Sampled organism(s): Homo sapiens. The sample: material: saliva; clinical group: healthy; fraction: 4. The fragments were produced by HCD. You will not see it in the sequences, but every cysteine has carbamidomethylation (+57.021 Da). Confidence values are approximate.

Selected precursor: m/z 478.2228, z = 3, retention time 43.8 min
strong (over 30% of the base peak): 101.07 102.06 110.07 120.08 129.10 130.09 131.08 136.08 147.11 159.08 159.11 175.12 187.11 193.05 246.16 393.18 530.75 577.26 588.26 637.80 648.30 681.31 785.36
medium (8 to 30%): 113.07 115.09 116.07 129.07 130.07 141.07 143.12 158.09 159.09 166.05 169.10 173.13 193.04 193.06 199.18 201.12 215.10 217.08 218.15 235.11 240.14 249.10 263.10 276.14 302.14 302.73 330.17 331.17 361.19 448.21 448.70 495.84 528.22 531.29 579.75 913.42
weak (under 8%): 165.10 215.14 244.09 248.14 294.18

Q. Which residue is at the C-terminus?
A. The residue is arginine (R).

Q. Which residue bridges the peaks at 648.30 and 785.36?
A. The match is histidine (H): gap 137.06, residue mass 137.06.

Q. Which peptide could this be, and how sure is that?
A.
* ASVDFQHASEDAR	0.99

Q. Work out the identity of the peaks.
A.
101.07: imm. Q
102.06: imm. E
110.07: imm. H
120.08: imm. F
131.08: a2
141.07: b2-H2O
158.09: y1-NH3
159.08: b2
159.11: internal SV-CO
169.10: internal SV-H2O
175.12: y1
187.11: internal SV
215.10: internal VD
217.08: internal SE
235.11: internal DF-CO
240.14: b3-H2O
246.16: y2
248.14: internal FQ-CO
263.10: internal DF
276.14: internal FQ
302.14: internal SVD
361.19: y3
393.18: b7^2
448.21: y8-H2O^2
448.70: y8-NH3^2
528.22: internal DFQH
530.75: y9^2
577.26: y5
579.75: y10-NH3^2
588.26: y10^2
637.80: y11^2
648.30: b6
681.31: y12^2
785.36: b7
913.42: y8

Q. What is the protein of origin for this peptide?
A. Leukocyte elastase inhibitor (SERPINB1, P30740), residues 117 to 129.

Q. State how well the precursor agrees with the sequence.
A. Error in ppm: +6.1 (calculated m/z 478.2199).

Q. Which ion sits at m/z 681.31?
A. It is y12^2 at m/z 681.31: the last 12 residues (SVDFQHASEDAR), charge 2+.

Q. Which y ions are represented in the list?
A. y1, y2, y3, y5, y8, y9, y10, y11 and y12.